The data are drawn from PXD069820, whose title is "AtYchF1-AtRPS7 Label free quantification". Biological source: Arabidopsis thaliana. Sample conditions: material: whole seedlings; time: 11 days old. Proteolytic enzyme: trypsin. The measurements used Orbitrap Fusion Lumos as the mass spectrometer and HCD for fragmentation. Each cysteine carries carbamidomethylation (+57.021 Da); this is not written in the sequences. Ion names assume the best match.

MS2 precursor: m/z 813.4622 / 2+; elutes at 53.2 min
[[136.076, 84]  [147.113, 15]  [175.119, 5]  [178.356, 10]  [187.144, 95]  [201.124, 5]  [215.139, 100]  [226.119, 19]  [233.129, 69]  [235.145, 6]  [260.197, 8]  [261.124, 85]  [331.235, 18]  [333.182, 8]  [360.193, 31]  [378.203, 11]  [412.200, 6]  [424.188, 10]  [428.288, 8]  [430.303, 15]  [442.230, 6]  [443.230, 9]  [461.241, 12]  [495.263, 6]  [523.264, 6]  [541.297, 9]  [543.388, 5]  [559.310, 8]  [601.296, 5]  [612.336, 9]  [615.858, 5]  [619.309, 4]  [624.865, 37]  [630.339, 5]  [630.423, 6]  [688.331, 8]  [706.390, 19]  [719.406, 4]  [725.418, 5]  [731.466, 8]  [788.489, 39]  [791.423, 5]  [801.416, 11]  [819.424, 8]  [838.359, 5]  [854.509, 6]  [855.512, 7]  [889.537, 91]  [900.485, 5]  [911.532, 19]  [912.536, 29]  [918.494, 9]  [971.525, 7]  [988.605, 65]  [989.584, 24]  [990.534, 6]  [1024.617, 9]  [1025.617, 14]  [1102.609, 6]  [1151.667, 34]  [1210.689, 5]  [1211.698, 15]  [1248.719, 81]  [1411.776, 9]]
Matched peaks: 136.08 imm Y; 147.11 y1; 187.14 a2; 201.12 int VT; 215.14 b2; 233.13 int YP-CO; 260.20 y2; 261.12 int YP; 331.24 y3; 360.19 b3-H2O; 378.20 b3; 424.19 int YPY; 430.30 y4; 461.24 int PYVT; 543.39 y5; 615.86 y12-H2O^2+; 619.31 int PYVTGT; 624.87 y12^2+; 630.42 y6; 706.39 y13^2+; 731.47 y7; 788.49 y8; 889.54 y9; 988.61 y10; 1151.67 y11; 1248.72 y12; 1411.78 y13
Candidate sequences:
- TLYPYVTGTSIVAIK [0.99]
Mods: none
Chemical formula: C77H124N16O22
Intensity explained: 74%
Bond coverage: 13 of 14
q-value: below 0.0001
Stretches of unproven order: T1-L2